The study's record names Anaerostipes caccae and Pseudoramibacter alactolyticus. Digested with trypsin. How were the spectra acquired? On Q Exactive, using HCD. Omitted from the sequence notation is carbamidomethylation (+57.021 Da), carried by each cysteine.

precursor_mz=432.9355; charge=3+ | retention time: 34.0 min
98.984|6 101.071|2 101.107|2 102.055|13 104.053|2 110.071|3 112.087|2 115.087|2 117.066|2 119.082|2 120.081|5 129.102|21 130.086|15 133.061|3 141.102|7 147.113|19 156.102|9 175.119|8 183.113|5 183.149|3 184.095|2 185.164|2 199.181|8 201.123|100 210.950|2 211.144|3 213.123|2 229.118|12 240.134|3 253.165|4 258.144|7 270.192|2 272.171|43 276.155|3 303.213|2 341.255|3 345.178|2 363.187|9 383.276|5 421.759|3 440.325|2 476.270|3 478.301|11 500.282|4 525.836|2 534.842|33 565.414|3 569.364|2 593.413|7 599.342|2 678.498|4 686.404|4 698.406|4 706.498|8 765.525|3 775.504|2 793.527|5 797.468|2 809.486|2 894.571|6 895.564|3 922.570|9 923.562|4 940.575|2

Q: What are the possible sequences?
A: DIIIRPIISEK
Confidence in the match: 99%
Other possibilities: none

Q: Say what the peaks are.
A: 101.107 is imm(K) | 102.055 is imm(E) | 112.087 is imm(R-NH3) | 129.102 is y1-H2O | 130.086 is y1-NH3 | 147.113 is y1 | 183.149 is internal PI-CO | 201.123 is a2 | 211.144 is internal PI | 229.118 is b2 | 258.144 is y2-H2O | 270.192 is internal IR | 276.155 is y2 | 345.178 is y3-H2O | 363.187 is y3 | 383.276 is internal IIR | 421.759 is y7++ | 476.270 is y4 | 478.301 is y8++ | 525.836 is y9-H2O++ | 534.842 is y9++ | 686.404 is y6